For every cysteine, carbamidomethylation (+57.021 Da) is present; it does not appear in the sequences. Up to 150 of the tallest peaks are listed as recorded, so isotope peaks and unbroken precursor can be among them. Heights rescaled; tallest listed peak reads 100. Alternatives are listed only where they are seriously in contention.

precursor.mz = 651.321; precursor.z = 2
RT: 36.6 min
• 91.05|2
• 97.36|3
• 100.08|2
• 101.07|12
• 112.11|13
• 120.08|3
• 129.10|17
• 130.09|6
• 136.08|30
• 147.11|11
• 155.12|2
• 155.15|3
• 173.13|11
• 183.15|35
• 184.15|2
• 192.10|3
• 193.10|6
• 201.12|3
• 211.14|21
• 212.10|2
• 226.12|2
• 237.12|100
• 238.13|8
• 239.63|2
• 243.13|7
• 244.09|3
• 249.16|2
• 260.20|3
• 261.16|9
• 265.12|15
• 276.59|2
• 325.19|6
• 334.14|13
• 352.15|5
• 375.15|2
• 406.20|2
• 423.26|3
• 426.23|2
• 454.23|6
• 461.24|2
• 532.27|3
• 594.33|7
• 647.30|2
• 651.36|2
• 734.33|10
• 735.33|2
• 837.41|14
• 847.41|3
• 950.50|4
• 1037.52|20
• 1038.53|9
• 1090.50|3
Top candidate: TYSINEGNYIK (99%)
Calculated mass: 1300.6299 Da; Intensity explained: 61%; Bonds covered: 7 of 10; Taxon: Escherichia coli; Precursor neutral mass: 1300.627 Da; Order not fixed by the main ion series: T1-Y2, N5-E6, G7-N8
Fragment assignments: 129.10 y1-H2O; 130.09 y1-NH3; 136.08 imm. Y; 147.11 y1; 173.13 int(SI-CO); 201.12 int(SI); 237.12 a2; 238.13 a2 iso1; 244.09 int(NE); 260.20 y2; 265.12 b2; 334.14 b3-H2O; 352.15 b3; 423.26 y3; 594.33 y5; 837.41 y7; 950.50 y8; 1037.52 y9; 1038.53 y9 iso1

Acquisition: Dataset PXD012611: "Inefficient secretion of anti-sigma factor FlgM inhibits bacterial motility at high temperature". Organism(s): Escherichia coli. Cleavage enzyme: trypsin. Run on Q Exactive.